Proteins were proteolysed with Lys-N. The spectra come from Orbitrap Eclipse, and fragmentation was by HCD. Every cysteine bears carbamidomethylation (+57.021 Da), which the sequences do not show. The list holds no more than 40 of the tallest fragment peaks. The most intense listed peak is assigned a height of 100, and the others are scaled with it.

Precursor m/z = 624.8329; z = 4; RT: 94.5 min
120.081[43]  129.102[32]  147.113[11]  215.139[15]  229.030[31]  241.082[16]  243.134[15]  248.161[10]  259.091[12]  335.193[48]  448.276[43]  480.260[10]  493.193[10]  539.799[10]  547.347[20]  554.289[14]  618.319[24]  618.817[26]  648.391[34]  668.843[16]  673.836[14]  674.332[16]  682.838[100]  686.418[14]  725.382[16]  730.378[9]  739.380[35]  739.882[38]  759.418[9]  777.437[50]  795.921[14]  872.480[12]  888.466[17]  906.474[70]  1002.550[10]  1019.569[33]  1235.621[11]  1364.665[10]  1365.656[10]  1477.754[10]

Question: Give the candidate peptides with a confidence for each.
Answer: KKTSQIGESFEEILEETVISTK (prob. 0.99)

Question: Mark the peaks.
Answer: 147.113 -> y1; 248.161 -> y2; 335.193 -> y3; 448.276 -> y4; 547.347 -> y5; 648.391 -> y6; 777.437 -> y7; 906.474 -> y8; 1019.569 -> y9; 129.102 -> b2++; 686.418 -> b6; 872.480 -> b8; 480.260 -> b9++; 1235.621 -> b11; 618.319 -> b11++; 1364.665 -> b12; 682.838 -> b12++; 1477.754 -> b13; 739.380 -> b13++; 795.921 -> b14++; 759.418 -> y7-H2O; 888.466 -> y8-H2O; 673.836 -> b12-H2O++; 674.332 -> b12-NH3++; 730.378 -> b13-H2O++; 215.139 -> int EI-CO; 241.082 -> int EE-H2O; 243.134 -> int EI; 259.091 -> int EE; 493.193 -> int ESFE; 120.081 -> imm(F); 618.817 -> b11++ M+1; 739.882 -> b13++ M+1